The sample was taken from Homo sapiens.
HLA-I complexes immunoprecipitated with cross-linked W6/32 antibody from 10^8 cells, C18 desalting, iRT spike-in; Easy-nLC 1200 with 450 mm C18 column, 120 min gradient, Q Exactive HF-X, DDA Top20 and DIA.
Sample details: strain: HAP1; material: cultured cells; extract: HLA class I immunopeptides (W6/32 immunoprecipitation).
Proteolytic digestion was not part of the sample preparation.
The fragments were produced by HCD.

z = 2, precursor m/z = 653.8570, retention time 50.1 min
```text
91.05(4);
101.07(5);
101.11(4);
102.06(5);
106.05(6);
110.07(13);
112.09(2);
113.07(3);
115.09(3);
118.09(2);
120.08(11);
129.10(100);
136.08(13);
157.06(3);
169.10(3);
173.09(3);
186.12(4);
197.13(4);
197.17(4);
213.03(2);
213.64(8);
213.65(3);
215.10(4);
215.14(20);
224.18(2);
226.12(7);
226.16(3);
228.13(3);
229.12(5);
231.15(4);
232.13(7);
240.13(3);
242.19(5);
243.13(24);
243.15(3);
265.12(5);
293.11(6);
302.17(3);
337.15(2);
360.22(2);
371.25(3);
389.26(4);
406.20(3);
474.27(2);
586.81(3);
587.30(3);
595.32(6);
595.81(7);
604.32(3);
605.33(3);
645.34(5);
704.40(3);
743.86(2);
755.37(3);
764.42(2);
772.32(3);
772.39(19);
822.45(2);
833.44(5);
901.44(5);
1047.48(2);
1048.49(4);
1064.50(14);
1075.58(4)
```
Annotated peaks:
* 118.09 = y1 +V
* 232.13 = y2 +N
* 360.22 = y3 +K
* 474.27 = y4 +N
* 242.19 = b2 +KL
* 389.26 = b3 +F
* 605.33 = b5 +SE
* 704.40 = b6 +V
* 833.44 = b7 +E
* 1075.58 = b9 +NK
* 595.32 = b10²⁺ +N
* 215.10 = y2-NH3
* 901.44 = y8-NH3
* 1048.49 = y9-NH3
* 224.18 = b2-H2O
* 371.25 = b3-H2O
* 586.81 = b10-NH3²⁺
* 101.11 = a1
* 645.34 = prec-NH3²⁺
* 102.06 = immonium E
* 120.08 = immonium F
Matches: {"KLFSEVENKNV": 0.99}
Modified residues: none; Molecular formula: C58H95N15O19; Precursor error: +5.0 ppm; Matched intensity: 22%; Source protein: Insulin-degrading enzyme (IDE, P14735); Organism: Homo sapiens; Observed mass: 1305.699 Da